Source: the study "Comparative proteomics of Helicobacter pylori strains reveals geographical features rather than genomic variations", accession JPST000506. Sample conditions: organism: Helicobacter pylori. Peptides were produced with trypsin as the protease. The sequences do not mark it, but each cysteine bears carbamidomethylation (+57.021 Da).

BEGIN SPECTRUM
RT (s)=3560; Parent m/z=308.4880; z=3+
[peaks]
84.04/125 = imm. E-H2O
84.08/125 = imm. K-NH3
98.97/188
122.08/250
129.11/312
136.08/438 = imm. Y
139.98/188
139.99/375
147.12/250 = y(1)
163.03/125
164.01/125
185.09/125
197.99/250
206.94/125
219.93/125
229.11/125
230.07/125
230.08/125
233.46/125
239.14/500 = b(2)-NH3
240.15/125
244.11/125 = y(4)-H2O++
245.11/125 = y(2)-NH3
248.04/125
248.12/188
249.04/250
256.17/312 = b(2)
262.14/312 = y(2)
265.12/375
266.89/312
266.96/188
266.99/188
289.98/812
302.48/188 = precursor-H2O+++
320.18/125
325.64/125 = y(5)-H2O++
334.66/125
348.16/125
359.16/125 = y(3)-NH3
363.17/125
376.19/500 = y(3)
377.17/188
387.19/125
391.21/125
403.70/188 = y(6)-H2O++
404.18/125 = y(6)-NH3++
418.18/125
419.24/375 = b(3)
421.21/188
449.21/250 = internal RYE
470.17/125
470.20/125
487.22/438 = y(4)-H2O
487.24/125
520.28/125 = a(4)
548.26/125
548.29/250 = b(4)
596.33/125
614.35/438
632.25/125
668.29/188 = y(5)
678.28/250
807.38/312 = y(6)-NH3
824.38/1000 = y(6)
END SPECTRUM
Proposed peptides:
* VRYENDK (prob. 90%)
PTMs: none; Precursor mass error: -9.4 ppm; Backbone bonds with an ion: 6 of 6; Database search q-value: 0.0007; Protein match: Bifunctional DNA-directed RNA polymerase subunit beta-beta' (rpoBC, O25806); Residues: 232-238